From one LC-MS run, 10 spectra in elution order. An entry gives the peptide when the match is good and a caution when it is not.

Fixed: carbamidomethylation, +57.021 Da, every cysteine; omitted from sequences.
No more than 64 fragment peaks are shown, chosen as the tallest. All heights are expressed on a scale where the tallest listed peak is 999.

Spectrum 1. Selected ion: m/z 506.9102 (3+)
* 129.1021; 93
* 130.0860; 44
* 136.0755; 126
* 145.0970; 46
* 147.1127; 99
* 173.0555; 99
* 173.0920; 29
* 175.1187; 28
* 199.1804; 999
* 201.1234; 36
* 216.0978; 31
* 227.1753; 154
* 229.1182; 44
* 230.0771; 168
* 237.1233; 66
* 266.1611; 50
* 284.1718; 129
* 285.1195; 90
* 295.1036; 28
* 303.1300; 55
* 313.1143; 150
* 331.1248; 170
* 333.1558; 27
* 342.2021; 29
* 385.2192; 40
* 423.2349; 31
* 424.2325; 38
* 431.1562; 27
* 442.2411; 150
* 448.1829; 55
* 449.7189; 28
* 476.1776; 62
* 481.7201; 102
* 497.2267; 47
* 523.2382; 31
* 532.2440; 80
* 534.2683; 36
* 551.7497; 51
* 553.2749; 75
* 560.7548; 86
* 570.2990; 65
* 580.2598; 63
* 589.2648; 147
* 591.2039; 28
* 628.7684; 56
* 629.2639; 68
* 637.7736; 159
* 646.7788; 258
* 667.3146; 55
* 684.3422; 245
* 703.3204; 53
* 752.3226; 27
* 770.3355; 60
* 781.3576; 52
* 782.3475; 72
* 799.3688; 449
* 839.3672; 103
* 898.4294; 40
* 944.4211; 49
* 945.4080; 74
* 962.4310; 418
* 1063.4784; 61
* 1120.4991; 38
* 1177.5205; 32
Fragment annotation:
ion	m/z
y_1 +K	147.1127
y_2 +H	284.1718
y_3 +T	385.2192
y_4 +G	442.2411
y_5 +Q	570.2990
y_6 +N	684.3422
y_7 +D	799.3688
y_8 +Y	962.4310
y_8++	481.7201
y_9 +T	1063.4784
y_9++	532.2440
y_10 +G	1120.4991
y_10++	560.7548
y_11 +G	1177.5205
y_11++	589.2648
y_12++ +D	646.7788
y_13++ +I	703.3204
b_2 +LI	227.1753
b_3 +D	342.2021
y_1-H2O	129.1021
y_1-NH3	130.0860
y_2-H2O	266.1611
y_4-H2O	424.2325
y_5-NH3	553.2749
y_6-NH3	667.3146
y_7-H2O	781.3576
y_7-NH3	782.3475
y_8-H2O	944.4211
y_8-NH3	945.4080
y_9-H2O++	523.2382
y_10-H2O++	551.7497
y_11-H2O++	580.2598
y_12-H2O++	637.7736
a_2	199.1804
int. DG	173.0555
int. ID-CO	201.1234
int. GGT	216.0978
int. ID	229.1182
int. DN	230.0771
int. DGGT	331.1248
Imm-Y	136.0755
Candidate peptides:
- LIDGGTYDNQGTHK, 0.99

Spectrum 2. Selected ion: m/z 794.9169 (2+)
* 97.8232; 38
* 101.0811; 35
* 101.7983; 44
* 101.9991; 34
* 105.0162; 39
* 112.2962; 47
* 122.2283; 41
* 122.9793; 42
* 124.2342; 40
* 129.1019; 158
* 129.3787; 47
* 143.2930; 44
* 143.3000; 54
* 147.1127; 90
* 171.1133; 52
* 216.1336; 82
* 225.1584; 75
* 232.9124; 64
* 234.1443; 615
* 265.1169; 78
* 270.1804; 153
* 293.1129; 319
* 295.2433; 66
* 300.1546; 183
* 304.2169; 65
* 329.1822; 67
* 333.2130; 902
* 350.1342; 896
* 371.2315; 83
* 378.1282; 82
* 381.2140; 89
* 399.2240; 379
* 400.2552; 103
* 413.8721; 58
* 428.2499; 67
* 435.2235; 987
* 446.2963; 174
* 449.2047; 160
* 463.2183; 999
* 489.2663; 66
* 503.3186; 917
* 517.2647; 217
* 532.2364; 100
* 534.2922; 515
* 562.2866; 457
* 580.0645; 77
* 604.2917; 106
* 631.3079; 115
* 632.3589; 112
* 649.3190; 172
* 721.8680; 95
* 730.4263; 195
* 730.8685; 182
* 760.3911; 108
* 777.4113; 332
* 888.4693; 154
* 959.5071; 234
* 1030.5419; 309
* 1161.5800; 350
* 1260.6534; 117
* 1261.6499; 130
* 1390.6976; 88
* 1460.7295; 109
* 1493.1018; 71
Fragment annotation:
ion	m/z
y_1 +K	147.1127
y_7	888.4693
y_8 +A	959.5071
y_9 +A	1030.5419
y_10 +M	1161.5800
y_11 +V	1260.6534
y_13 +AE	1460.7295
y_13++	730.8685
b_3 +KAE	329.1822
b_4 +V	428.2499
b_13++	721.8680
y_1-H2O	129.1019
a_4	400.2552
y_11 13C	1261.6499
Candidate peptides:
- KAEVMAAATEHFRK, 0.90

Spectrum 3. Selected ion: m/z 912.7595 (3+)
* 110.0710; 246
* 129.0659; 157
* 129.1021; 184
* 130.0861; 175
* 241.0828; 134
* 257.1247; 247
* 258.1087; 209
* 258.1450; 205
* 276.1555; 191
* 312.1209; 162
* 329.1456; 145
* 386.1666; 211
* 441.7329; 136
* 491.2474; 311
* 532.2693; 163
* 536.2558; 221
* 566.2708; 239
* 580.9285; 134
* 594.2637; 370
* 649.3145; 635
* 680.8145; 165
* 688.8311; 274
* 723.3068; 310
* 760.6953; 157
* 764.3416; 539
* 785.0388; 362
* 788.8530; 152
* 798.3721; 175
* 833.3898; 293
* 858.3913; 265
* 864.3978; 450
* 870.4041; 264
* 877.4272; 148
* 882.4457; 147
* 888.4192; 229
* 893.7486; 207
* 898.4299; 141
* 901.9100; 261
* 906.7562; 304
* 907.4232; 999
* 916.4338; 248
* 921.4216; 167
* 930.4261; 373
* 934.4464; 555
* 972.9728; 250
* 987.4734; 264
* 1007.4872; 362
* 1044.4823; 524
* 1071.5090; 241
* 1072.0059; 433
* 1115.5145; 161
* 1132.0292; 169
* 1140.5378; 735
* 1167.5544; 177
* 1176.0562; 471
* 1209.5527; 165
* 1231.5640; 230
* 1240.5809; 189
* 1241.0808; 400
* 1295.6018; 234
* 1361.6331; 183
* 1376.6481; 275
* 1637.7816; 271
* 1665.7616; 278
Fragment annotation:
ion	m/z
y_2 +EK	276.1555
y_4 +SQ	491.2474
y_6 +GT	649.3145
y_7 +D	764.3416
y_8 +I	877.4272
y_9 +G	934.4464
y_10 +H	1071.5090
y_10++	536.2558
y_13++ +MSA	680.8145
y_15++ +TD	788.8530
y_19++	1007.4872
y_20++ +E	1072.0059
y_21++ +H	1140.5378
y_22++ +A	1176.0562
y_23++ +E	1240.5809
y_25+++ +AQ	893.7486
b_2 +GA	129.0659
b_3 +Q	257.1247
b_4 +E	386.1666
b_6 +AH	594.2637
b_7 +E	723.3068
b_9 +AI	907.4232
b_10++ +R	532.2693
b_13 +PTD	1376.6481
b_13++	688.8311
b_16 +MSA	1665.7616
b_16++	833.3898
b_17++ +H	901.9100
b_18++ +G	930.4261
b_20++ +ID	1044.4823
y_1-H2O	129.1021
y_1-NH3	130.0861
y_2-H2O	258.1450
y_9-H2O	916.4338
y_21-NH3++	1132.0292
y_22-NH3++	1167.5544
y_23-H2O++	1231.5640
b_18-H2O++	921.4216
a_6	566.2708
prec-H2O+++	906.7562
int. QE	258.1087
int. AQE	329.1456
Imm-H	110.0710
y_23++ 13C	1241.0808
Candidate peptides:
- GAQEAHEAIRPTDMSAHGIDGTSQEK, 0.99

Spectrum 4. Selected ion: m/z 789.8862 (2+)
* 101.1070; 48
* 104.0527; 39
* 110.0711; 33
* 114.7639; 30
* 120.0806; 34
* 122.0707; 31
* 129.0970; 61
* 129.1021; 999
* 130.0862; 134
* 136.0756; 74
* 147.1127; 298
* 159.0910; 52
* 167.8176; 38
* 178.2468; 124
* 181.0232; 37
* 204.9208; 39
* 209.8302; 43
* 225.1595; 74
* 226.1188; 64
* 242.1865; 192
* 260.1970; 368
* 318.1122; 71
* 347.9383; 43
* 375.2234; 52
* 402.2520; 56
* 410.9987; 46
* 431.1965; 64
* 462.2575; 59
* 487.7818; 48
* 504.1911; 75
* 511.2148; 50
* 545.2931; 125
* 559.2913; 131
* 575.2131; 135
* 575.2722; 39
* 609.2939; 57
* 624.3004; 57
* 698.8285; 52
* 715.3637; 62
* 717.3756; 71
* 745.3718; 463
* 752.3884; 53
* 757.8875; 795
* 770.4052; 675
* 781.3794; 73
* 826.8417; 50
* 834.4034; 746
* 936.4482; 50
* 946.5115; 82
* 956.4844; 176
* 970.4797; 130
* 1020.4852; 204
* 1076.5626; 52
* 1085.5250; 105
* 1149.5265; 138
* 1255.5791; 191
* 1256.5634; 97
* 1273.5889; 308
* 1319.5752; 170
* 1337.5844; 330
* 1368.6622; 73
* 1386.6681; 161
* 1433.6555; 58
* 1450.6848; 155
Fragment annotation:
ion	m/z
y_1 +K	147.1127
y_2 +L	260.1970
y_3 +D	375.2234
y_4 +S	462.2575
y_5 +M[Oxidation]	609.2939
y_7 +PQ	834.4034
y_8 +W	1020.4852
y_9 +E	1149.5265
y_9++	575.2722
y_11 +GM	1337.5844
y_12 +L	1450.6848
b_2 +KL	242.1865
b_5 +GME	559.2913
b_6 +W	745.3718
b_8 +PQ	970.4797
b_11 +M[Oxidation]SD	1319.5752
y_1-H2O	129.1021
y_1-NH3	130.0862
y_5-CH4SO	545.2931
y_7-CH4SO	770.4052
y_8-CH4SO	956.4844
y_9-CH4SO	1085.5250
y_11-CH4SO	1273.5889
y_12-CH4SO	1386.6681
y_12-NH3	1433.6555
b_2-NH3	225.1595
b_11-CH4SO	1255.5791
b_12-CH4SO	1368.6622
a_1	101.1070
a_6	717.3756
prec-CH4SO++	757.8875
prec-NH3++	781.3794
int. PQ	226.1188
int. GME	318.1122
int. LGME	431.1965
int. GMEW	504.1911
int. PQM[Oxidation]SD	575.2131
Imm-M	104.0527
Imm-W	159.0910
Candidate peptides:
- KLGMEWPQM[Oxidation]SDLK, 0.99

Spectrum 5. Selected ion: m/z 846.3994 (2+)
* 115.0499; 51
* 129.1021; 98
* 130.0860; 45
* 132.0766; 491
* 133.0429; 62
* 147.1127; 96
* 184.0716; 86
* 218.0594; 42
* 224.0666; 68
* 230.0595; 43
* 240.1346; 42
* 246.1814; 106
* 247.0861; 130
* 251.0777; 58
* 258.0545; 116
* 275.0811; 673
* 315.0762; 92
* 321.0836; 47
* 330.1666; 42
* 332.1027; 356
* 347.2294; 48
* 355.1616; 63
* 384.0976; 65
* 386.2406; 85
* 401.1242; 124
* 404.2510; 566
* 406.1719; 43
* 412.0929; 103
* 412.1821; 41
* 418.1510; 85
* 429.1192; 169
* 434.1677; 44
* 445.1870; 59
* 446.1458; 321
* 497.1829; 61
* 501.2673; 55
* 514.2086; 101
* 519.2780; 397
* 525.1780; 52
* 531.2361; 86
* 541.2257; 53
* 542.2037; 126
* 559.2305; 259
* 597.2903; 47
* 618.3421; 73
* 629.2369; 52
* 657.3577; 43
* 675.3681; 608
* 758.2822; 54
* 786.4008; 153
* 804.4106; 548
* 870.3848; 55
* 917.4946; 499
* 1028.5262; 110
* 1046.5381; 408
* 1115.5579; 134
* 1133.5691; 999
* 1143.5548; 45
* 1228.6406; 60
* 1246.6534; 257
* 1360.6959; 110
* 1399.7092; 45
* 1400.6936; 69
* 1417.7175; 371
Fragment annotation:
ion	m/z
y_1 +K	147.1127
y_2 +V	246.1814
y_3 +T	347.2294
y_4 +G	404.2510
y_5 +D	519.2780
y_6 +V	618.3421
y_7 +G	675.3681
y_8 +E	804.4106
y_9 +I	917.4946
y_10 +E	1046.5381
y_11 +S	1133.5691
y_12 +L	1246.6534
y_13 +N	1360.6959
y_14 +G	1417.7175
b_2 +NC	275.0811
b_3 +G	332.1027
b_4 +N	446.1458
b_5 +L	559.2305
y_1-H2O	129.1021
y_1-NH3	130.0860
y_4-H2O	386.2406
y_5-H2O	501.2673
y_7-H2O	657.3577
y_8-H2O	786.4008
y_10-H2O	1028.5262
y_11-H2O	1115.5579
y_12-H2O	1228.6406
y_14-H2O	1399.7092
y_14-NH3	1400.6936
b_2-NH3	258.0545
b_3-NH3	315.0762
b_4-NH3	429.1192
b_5-NH3	542.2037
b_6-NH3	629.2369
b_7-NH3	758.2822
b_8-H2O	870.3848
a_2	247.0861
a_4	418.1510
a_5	531.2361
int. CG	218.0594
int. LSE	330.1666
int. CGNL	445.1870
Imm-C(cam)	133.0429
Candidate peptides:
- NCGNLSEIEGVDGTVK, 0.99

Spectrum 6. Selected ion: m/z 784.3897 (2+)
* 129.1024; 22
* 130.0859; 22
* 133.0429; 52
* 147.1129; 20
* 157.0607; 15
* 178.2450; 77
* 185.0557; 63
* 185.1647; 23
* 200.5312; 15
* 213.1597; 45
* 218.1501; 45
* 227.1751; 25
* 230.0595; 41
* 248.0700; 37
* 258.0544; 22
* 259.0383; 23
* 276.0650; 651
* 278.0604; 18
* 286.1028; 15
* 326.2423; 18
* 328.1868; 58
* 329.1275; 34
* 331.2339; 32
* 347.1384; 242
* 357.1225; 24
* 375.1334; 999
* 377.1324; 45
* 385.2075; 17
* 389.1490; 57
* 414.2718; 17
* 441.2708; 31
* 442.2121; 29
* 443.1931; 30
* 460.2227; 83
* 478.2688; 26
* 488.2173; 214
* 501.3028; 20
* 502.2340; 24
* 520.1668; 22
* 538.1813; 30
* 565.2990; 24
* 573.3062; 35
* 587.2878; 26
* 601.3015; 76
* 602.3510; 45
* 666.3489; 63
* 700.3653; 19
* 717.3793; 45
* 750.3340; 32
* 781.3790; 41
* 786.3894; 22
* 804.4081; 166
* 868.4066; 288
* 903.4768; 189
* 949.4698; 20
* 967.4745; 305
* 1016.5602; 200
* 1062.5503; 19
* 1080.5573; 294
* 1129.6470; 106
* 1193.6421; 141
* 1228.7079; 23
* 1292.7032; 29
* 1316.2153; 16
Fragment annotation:
ion	m/z
y_1 +K	147.1129
y_2 +A	218.1501
y_3 +I	331.2339
y_4 +M[Oxidation]	478.2688
y_5 +S	565.2990
y_6 +T	666.3489
y_7 +D	781.3790
y_8 +S	868.4066
y_9 +V	967.4745
y_10 +L	1080.5573
y_11 +I	1193.6421
y_12 +V	1292.7032
b_2 +CD	276.0650
b_3 +V	375.1334
b_4 +I	488.2173
b_5 +L	601.3015
b_6 +V	700.3653
y_1-H2O	129.1024
y_1-NH3	130.0859
y_4-CH4SO	414.2718
y_5-CH4SO	501.3028
y_6-CH4SO	602.3510
y_7-CH4SO	717.3793
y_8-CH4SO	804.4081
y_9-CH4SO	903.4768
y_9-H2O	949.4698
y_10-CH4SO	1016.5602
y_10-H2O	1062.5503
y_11-CH4SO	1129.6470
y_12-CH4SO	1228.7079
b_2-H2O	258.0544
b_3-H2O	357.1225
a_1	133.0429
a_2	248.0700
a_3	347.1384
a_4	460.2227
a_5	573.3062
int. VI-CO	185.1647
int. VI	213.1597
int. IL	227.1751
int. VIL	326.2423
int. DVI	328.1868
int. DVIL	441.2708
Candidate peptides:
- CDVILVSDTSM[Oxidation]IAK, 0.99

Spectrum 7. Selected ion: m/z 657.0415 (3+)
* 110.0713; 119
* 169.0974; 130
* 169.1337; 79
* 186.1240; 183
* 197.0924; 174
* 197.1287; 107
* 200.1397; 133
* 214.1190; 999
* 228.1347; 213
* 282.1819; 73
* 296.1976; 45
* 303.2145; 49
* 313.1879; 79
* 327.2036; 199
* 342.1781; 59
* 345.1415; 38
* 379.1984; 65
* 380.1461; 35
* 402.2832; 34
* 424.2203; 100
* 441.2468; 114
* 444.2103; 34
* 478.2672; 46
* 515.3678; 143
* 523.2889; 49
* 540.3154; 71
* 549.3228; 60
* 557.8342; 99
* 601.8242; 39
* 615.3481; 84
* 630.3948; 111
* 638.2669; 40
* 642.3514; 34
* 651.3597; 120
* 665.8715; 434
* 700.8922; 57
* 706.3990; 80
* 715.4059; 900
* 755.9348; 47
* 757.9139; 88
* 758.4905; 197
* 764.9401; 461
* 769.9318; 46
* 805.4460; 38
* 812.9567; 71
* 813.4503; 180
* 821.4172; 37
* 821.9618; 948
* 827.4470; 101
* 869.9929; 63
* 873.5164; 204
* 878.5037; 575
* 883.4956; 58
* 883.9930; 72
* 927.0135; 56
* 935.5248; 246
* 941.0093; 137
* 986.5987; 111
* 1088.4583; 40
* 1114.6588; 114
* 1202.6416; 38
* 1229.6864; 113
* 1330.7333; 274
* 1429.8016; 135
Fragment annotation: -
Candidate peptides: unassigned

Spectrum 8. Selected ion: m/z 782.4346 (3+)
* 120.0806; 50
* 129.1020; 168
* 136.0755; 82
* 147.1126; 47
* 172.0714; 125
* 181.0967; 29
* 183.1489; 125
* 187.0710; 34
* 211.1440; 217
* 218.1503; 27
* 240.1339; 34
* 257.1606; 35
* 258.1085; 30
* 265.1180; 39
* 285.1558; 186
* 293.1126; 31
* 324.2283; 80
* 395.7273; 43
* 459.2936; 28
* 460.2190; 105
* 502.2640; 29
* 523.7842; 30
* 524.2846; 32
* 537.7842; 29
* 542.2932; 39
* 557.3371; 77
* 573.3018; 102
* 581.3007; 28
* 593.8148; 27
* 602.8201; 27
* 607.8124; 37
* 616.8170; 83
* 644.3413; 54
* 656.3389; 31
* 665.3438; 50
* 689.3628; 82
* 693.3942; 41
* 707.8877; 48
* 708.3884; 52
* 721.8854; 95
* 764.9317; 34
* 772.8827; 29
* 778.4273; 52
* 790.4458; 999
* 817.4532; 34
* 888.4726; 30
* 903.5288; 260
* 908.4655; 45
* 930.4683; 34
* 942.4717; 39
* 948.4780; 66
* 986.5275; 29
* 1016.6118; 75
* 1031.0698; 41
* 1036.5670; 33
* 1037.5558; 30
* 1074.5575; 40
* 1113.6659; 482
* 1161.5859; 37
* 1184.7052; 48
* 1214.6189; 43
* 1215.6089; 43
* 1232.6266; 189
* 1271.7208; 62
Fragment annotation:
ion	m/z
y_1 +K	147.1126
y_2 +A	218.1503
y_4 +QI	459.2936
y_6 +SF	693.3942
y_7 +P	790.4458
y_7++	395.7273
y_8 +I	903.5288
y_9 +I	1016.6118
y_10 +P	1113.6659
y_10++	557.3371
y_11 +A	1184.7052
y_19++	1031.0698
b_2 +NG	172.0714
b_3 +I	285.1558
b_5 +KE	542.2932
b_6 +F	689.3628
b_7 +K	817.4532
b_9++ +GE	502.2640
b_10 +A	1074.5575
b_10++	537.7842
b_11 +S	1161.5859
b_11++	581.3007
b_12 +A	1232.6266
b_12++	616.8170
b_13++ +P	665.3438
b_14++ +I	721.8854
b_15++ +I	778.4273
y_1-H2O	129.1020
b_5-H2O	524.2846
b_12-H2O	1214.6189
b_12-NH3	1215.6089
b_12-H2O++	607.8124
b_13-H2O++	656.3389
a_3	257.1606
int. PI-CO	183.1489
int. GE	187.0710
int. PI	211.1440
int. GEA	258.1085
int. PII	324.2283
int. PSFQ	460.2190
int. PSFQI	573.3018
int. PSFQIA	644.3413
Imm-F	120.0806
Candidate peptides:
- NGIKEFKGEASAPIIPSFQIAK, 0.99

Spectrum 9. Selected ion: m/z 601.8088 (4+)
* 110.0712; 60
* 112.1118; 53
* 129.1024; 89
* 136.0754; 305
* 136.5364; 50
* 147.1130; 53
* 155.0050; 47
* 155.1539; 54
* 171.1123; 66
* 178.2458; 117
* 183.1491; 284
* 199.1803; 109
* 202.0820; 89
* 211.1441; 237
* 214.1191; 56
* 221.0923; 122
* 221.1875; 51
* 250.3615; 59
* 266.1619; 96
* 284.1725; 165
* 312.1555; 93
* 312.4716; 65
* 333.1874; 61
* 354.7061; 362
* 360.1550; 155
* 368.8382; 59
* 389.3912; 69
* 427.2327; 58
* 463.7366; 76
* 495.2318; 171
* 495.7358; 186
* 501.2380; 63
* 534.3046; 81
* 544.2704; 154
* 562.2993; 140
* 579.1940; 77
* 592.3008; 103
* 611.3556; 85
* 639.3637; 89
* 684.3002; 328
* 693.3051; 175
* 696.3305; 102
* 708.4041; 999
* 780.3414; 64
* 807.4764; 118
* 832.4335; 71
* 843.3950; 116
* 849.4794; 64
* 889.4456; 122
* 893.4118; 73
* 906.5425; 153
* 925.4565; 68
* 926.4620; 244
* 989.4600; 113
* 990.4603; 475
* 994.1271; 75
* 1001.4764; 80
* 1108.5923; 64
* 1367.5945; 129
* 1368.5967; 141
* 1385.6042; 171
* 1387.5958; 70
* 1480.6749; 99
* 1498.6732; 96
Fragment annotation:
ion	m/z
y_1 +K	147.1130
y_2 +H	284.1725
y_5 +DVI	611.3556
y_6 +P	708.4041
y_6++	354.7061
y_7 +V	807.4764
y_8 +V	906.5425
b_2 +YG	221.0923
b_12	1385.6042
b_12++	693.3051
y_1-H2O	129.1024
y_2-H2O	266.1619
b_12-H2O	1367.5945
b_12-H2O++	684.3002
b_13-H2O	1480.6749
int. GI	171.1123
int. VPD	312.1555
int. PDVIH	562.2993
Imm-H	110.0712
Imm-Y	136.0754
b_12-H2O 13C	1368.5967
Candidate peptides:
- YGIDYYTHVGESIVVPDVIHK, 0.90

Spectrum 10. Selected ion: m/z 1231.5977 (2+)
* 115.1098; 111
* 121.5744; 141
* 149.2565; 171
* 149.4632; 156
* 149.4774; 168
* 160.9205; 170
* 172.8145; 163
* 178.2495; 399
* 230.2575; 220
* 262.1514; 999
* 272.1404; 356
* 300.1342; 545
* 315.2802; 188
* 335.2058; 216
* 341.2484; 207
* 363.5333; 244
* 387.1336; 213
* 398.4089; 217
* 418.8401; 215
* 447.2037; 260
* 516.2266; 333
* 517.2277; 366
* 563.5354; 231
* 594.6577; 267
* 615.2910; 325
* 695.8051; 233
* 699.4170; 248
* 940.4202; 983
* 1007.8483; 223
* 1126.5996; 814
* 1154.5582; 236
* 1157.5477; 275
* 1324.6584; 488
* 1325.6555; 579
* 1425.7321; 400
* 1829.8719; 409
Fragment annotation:
ion	m/z
y_2 +SR	262.1514
y_8	940.4202
y_10 +TI	1154.5582
y_12 +GL	1324.6584
b_4-H2O	517.2277
y_12 13C	1325.6555
Candidate peptides:
- SWFNVGNSFVGLTIPYMTADSR, 0.60

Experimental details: The biological source of the sample is Prevotella intermedia ATCC 25611 = DSM 20706. Conditions of this sample: strain: ATCC 25611. The sample was digested using trypsin. Run on Orbitrap Fusion Lumos.